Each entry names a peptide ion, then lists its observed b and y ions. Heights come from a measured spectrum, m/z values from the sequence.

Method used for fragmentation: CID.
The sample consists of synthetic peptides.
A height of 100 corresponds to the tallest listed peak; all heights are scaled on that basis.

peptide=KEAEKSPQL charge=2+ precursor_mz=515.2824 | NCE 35
258.145	11	b(2)
260.160	7	y(2)
293.663	1	b(5)²⁺
329.182	9	b(3)
337.179	1	b(6)²⁺
351.195	1	y(6)²⁺
357.213	54	y(3)
385.706	9	b(7)²⁺
444.245	29	y(4)
449.735	100	b(8)²⁺
451.235	10	y(8)²⁺
458.225	21	b(4)
572.340	19	y(5)
586.320	39	b(5)
673.352	19	b(6)
701.383	16	y(6)
770.404	14	b(7)
772.420	88	y(7)
898.463	2	b(8)
901.463	91	y(8)

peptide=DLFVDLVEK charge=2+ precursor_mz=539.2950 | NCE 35
229.118	29	b(2)
244.658	1	y(4)²⁺
276.155	3	y(2)
375.224	3	y(3)
376.187	25	b(3)
425.239	16	y(7)²⁺
475.255	14	b(4)
481.781	1	y(8)²⁺
488.308	3	y(4)
590.282	2	b(5)
603.335	28	y(5)
702.403	56	y(6)
703.366	14	b(6)
802.435	4	b(7)
849.472	100	y(7)
931.477	3	b(8)

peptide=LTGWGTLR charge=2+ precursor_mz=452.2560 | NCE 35
175.119	1	y(1)
215.139	26	b(2)
272.160	1	b(3)
288.203	2	y(2)
316.679	1	y(5)²⁺
345.190	4	y(6)²⁺
389.251	3	y(3)
395.714	5	y(7)²⁺
446.272	30	y(4)
458.240	2	b(4)
515.261	1	b(5)
616.309	1	b(6)
632.352	9	y(5)
689.373	100	y(6)
729.393	1	b(7)
790.421	12	y(7)

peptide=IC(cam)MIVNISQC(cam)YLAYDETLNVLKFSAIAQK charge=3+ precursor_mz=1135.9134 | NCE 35
346.208	1	y(3)
405.162	7	b(3)
459.293	1	y(4)
503.308	1	y(9)²⁺
518.247	4	b(4)
617.315	4	b(5)
617.362	4	y(6)
666.406	1	y(12)²⁺
716.930	1	y(13)²⁺
731.358	3	b(6)
764.430	1	y(7)
781.451	1	y(14)²⁺
838.965	1	y(15)²⁺
844.442	8	b(7)
892.525	1	y(8)
920.496	3	y(16)²⁺
931.474	1	b(8)
956.015	3	y(17)²⁺
1005.609	2	y(9)
1012.557	2	y(18)²⁺
1059.533	2	b(9)
1094.088	2	y(19)²⁺
1174.104	12	y(20)²⁺
1218.720	1	y(11)
1219.563	1	b(10)
1238.133	12	y(21)²⁺
1281.649	100	y(22)²⁺
1321.655	1	b(22)²⁺
1331.805	1	y(12)
1338.191	19	y(23)²⁺
1382.627	1	b(11)
1395.189	74	b(23)²⁺
1395.213	74	y(24)²⁺
1432.852	1	y(13)
1438.705	1	b(24)²⁺
1444.747	53	y(25)²⁺
1474.224	1	b(25)²⁺
1495.711	1	b(12)
1530.766	1	b(26)²⁺
1561.895	2	y(14)
1566.748	17	b(13)
1566.809	17	y(27)²⁺
1646.824	1	y(28)²⁺
1676.922	1	y(15)
1729.811	1	b(14)
1844.838	1	b(15)
1911.022	1	y(17)
1973.881	1	b(16)

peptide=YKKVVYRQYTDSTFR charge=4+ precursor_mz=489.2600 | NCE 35
173.781	1	b(4)³⁺
175.119	4	y(1)
206.804	1	b(5)³⁺
210.634	1	b(3)²⁺
212.121	3	y(3)²⁺
255.637	6	y(4)²⁺
260.168	2	b(4)²⁺
261.158	1	b(6)³⁺
292.166	6	b(2)
309.702	10	b(5)²⁺
313.151	2	y(5)²⁺
313.192	2	b(7)³⁺
322.187	45	y(2)
355.878	2	b(8)³⁺
363.674	2	y(6)²⁺
391.234	3	b(6)²⁺
410.233	16	b(9)³⁺
420.261	6	b(3)
423.235	38	y(3)
443.915	100	b(10)³⁺
446.214	2	y(10)³⁺
469.285	10	b(7)²⁺
482.258	44	b(11)³⁺
509.235	1	y(8)²⁺
510.267	55	y(4)
511.268	65	b(12)³⁺
519.329	5	b(4)
533.314	15	b(8)²⁺
544.951	11	b(13)³⁺
554.958	6	y(13)³⁺
587.286	5	y(9)²⁺
593.974	1	b(14)³⁺
597.656	8	y(14)³⁺
614.846	37	b(9)²⁺
618.397	3	b(5)
625.294	55	y(5)
665.369	31	b(10)²⁺
668.818	22	y(10)²⁺
718.352	4	y(11)²⁺
722.883	53	b(11)²⁺
726.342	4	y(6)
766.399	14	b(12)²⁺
781.461	1	b(6)
831.934	1	y(13)²⁺
895.981	1	y(14)²⁺
937.562	1	b(7)
1065.620	1	b(8)

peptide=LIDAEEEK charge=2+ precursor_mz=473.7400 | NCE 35
147.113	1	y(1)
227.175	21	b(2)
276.155	2	y(2)
342.202	4	b(3)
360.656	1	y(6)²⁺
405.198	1	y(3)
413.239	1	b(4)
417.198	1	y(7)²⁺
534.241	3	y(4)
542.282	1	b(5)
605.278	5	y(5)
671.325	1	b(6)
720.305	100	y(6)
800.367	1	b(7)
833.389	3	y(7)

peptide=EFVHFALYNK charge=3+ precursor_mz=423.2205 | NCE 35
131.081	1	y(2)²⁺
147.113	4	y(1)
212.613	9	y(3)²⁺
257.126	1	b(4)²⁺
261.156	7	y(2)
269.155	28	y(4)²⁺
277.118	2	b(2)
304.674	1	y(5)²⁺
366.179	8	b(6)²⁺
376.187	1	b(3)
378.208	4	y(6)²⁺
422.721	1	b(7)²⁺
424.219	13	y(3)
446.737	40	y(7)²⁺
496.272	20	y(8)²⁺
513.246	1	b(4)
537.303	100	y(4)
561.274	1	b(9)²⁺
569.806	2	y(9)²⁺
608.340	2	y(5)
660.314	1	b(5)
731.351	2	b(6)
755.409	1	y(6)
844.435	1	b(7)
991.536	1	y(8)